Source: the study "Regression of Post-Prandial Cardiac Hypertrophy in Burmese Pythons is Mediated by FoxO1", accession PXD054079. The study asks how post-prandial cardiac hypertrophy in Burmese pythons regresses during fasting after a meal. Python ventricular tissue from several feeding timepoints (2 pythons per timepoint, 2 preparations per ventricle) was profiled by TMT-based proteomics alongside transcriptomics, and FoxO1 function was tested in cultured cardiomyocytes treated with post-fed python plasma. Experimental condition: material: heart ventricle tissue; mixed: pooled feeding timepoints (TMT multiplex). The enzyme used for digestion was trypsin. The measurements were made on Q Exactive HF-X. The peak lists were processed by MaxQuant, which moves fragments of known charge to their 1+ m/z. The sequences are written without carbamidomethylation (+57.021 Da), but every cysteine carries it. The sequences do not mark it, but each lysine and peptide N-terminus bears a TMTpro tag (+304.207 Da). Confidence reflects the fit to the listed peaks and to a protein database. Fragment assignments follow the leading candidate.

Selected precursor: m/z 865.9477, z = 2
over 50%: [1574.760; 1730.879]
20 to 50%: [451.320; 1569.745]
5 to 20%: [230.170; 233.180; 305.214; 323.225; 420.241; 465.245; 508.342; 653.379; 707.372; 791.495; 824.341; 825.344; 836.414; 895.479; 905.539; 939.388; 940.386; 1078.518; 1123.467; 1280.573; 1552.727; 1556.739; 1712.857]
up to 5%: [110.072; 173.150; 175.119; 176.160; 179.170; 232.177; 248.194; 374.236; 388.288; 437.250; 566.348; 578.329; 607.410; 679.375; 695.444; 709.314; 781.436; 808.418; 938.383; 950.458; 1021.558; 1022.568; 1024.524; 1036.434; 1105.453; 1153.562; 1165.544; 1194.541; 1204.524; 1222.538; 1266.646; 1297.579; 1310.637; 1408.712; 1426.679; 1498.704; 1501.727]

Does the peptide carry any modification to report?
No modification to report.

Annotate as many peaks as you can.
tag ion: 305.21
a1: 437.25
y1: 451.32
b1: 465.25
y2: 566.35
b2: 578.33
y3: 653.38
a3: 679.38
b3: 707.37
y4: 781.44
a4: 808.42
b4: 836.41
y5: 895.48
b5: 950.46
y6: 1024.52
b6: 1078.52
y7: 1153.56
b7: 1165.54
y8: 1266.65
b8: 1280.57
p: 1730.88

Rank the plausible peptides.
#1 CLEENQSDK - 99%

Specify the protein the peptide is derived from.
Coiled-coil-helix-coiled-coil-helix domain-containing protein 7 (CHCHD7, A0A9F2W7H7), residues 25 to 33.

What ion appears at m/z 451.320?
m/z 451.320, ion y1, the last residue (K), charge 1+.

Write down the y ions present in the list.
y1, y2, y3, y4, y5, y6, y7 and y8.

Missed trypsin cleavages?
There are none.